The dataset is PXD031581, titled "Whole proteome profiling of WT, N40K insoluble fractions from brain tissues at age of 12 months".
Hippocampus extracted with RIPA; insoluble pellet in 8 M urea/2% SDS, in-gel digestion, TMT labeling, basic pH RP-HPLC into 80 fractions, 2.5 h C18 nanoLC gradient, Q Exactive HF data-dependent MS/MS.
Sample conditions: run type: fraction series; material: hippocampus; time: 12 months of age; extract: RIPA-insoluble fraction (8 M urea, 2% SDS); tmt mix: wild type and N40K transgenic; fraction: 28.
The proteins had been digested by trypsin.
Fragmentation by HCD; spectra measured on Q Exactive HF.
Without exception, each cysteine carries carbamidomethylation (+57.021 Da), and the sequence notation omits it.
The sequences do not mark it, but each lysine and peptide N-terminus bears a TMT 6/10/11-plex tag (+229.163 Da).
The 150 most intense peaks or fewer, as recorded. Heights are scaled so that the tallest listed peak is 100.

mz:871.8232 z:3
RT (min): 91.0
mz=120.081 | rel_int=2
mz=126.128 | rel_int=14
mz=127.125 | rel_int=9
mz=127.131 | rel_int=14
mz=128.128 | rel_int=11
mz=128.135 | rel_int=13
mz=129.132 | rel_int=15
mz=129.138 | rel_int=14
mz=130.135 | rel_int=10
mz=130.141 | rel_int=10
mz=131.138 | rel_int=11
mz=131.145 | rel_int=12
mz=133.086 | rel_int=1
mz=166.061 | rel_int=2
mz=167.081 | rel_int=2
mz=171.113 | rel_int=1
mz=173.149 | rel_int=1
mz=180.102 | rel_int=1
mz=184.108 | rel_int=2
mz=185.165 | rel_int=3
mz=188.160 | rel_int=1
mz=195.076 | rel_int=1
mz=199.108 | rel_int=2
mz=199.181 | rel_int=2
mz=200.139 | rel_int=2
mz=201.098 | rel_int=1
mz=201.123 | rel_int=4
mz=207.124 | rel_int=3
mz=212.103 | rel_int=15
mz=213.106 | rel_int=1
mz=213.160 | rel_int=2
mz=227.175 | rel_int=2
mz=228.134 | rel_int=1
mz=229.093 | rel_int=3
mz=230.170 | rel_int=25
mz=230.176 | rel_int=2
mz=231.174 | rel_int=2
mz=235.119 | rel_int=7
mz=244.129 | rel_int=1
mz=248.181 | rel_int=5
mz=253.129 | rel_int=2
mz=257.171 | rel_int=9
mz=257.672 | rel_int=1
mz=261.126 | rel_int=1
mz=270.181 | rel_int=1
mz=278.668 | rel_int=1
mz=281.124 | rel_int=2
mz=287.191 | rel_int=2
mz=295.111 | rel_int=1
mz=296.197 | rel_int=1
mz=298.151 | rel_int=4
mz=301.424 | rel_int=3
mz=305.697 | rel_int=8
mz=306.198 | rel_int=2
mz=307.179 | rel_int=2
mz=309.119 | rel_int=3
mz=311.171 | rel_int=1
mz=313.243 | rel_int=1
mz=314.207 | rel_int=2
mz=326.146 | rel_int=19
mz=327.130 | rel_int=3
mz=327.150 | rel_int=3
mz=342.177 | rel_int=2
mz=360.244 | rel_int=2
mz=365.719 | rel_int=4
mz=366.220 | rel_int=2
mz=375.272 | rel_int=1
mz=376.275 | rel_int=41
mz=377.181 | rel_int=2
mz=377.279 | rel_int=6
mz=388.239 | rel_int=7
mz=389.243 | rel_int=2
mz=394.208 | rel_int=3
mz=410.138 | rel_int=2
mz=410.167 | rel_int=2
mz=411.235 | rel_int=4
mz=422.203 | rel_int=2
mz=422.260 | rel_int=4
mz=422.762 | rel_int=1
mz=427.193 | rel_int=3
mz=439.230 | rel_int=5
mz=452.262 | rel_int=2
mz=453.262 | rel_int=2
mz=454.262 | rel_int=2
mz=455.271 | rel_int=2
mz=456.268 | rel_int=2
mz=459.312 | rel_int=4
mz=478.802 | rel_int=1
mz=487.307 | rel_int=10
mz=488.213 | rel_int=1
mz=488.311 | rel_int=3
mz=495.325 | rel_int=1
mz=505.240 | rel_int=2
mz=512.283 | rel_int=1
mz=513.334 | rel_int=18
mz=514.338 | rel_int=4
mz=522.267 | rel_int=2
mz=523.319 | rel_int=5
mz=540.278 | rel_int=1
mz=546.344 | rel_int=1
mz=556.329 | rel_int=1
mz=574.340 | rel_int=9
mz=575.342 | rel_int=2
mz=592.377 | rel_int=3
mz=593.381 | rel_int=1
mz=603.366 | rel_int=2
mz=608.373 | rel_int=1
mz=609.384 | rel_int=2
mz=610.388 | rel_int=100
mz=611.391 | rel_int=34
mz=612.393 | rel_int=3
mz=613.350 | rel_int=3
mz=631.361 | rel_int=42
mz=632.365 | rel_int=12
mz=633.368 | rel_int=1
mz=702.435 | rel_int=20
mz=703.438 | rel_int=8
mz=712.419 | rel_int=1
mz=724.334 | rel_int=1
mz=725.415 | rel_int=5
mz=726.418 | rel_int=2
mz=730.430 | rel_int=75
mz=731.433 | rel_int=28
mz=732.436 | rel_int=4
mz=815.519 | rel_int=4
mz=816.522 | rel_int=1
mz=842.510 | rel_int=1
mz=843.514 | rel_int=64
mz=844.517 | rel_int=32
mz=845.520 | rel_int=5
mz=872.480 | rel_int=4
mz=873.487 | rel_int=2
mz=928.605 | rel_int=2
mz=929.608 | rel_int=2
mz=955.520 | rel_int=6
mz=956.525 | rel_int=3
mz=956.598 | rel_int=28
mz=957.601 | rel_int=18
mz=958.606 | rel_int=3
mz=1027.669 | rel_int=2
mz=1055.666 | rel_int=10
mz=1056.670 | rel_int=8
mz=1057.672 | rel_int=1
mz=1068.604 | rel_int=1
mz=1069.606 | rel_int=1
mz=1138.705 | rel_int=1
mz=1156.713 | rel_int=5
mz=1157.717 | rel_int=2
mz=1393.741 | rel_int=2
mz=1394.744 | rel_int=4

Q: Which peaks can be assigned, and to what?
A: {"376.275": "y(1) +K", "513.334": "y(2) +H", "257.171": "y(2)(2+)", "610.388": "y(3) +P", "305.697": "y(3)(2+)", "725.415": "y(4) +D", "287.191": "b(1) +G", "388.239": "b(2) +T", "487.307": "b(3) +V", "574.340": "b(4) +S", "631.361": "b(5) +G", "730.430": "b(6) +V", "843.514": "b(7) +L", "956.598": "b(8) +L", "1055.666": "b(9) +V", "1156.713": "b(10) +T", "495.325": "y(2)-H2O", "592.377": "y(3)-H2O", "955.520": "y(6)-CH4SO", "1068.604": "y(7)-CH4SO", "1393.741": "y(10)-CH4SO", "556.329": "b(4)-H2O", "613.350": "b(5)-H2O", "712.419": "b(6)-H2O", "1138.705": "b(10)-H2O", "360.244": "a(2)", "459.312": "a(3)", "546.344": "a(4)", "603.366": "a(5)", "702.435": "a(6)", "815.519": "a(7)", "928.605": "a(8)", "1027.669": "a(9)", "171.113": "int. TP-CO", "184.108": "int. PN-CO", "185.165": "int. VL-CO", "199.108": "int. TP", "199.181": "int. LL-CO", "200.139": "int. NI-CO", "201.098": "int. NN-CO", "201.123": "int. TV", "207.124": "int. PH-CO", "212.103": "int. PN", "213.160": "int. VL", "227.175": "int. LL", "228.134": "int. NI", "229.093": "int. NN", "235.119": "int. PH", "244.129": "int. VSG", "261.126": "int. IM(+15.99)", "270.181": "int. GVL", "295.111": "int. M(+15.99)F", "296.197": "int. LVT-H2O", "314.207": "int. LVT", "326.146": "int. PNN", "342.177": "int. NNI", "410.138": "int. M(+15.99)FD", "427.193": "int. TPNN", "439.230": "int. PNNI", "120.081": "Imm-F", "230.170": "cleaved tag", "126.128": "tag reporter", "127.125": "tag reporter", "127.131": "tag reporter", "128.128": "tag reporter", "128.135": "tag reporter", "129.132": "tag reporter", "129.138": "tag reporter", "130.135": "tag reporter", "130.141": "tag reporter", "131.138": "tag reporter", "131.145": "tag reporter", "213.106": "int. PN M+1", "231.174": "cleaved tag M+1", "257.672": "y(2)(2+) M+1", "306.198": "y(3)(2+) M+1", "327.150": "int. PNN M+1", "377.279": "y(1) M+1", "389.243": "b(2) M+1", "488.311": "b(3) M+1", "514.338": "y(2) M+1", "575.342": "b(4) M+1", "593.381": "y(3)-H2O M+1", "611.391": "y(3) M+1", "612.393": "y(3) M+2", "632.365": "b(5) M+1", "633.368": "b(5) M+2", "703.438": "a(6) M+1", "726.418": "y(4) M+1", "731.433": "b(6) M+1", "732.436": "b(6) M+2", "816.522": "a(7) M+1", "844.517": "b(7) M+1", "845.520": "b(7) M+2", "929.608": "a(8) M+1", "956.525": "y(6)-CH4SO M+1", "957.601": "b(8) M+1", "958.606": "b(8) M+2", "1056.670": "b(9) M+1", "1057.672": "b(9) M+2", "1069.606": "y(7)-CH4SO M+1", "1157.717": "b(10) M+1"}

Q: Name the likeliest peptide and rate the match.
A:
1) GTVSGVLLVTPNNIM(+15.99)FDPHK [0.99]

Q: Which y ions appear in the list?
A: y1, y2, y3 and y4.

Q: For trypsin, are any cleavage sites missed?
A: Missed sites: 0.

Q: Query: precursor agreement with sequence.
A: Since the calculated m/z is 871.8207, the error works out to +2.9 ppm.

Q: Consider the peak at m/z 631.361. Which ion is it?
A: That peak, m/z 631.361, is b(5): the first 5 residues (GTVSG), charge 1+.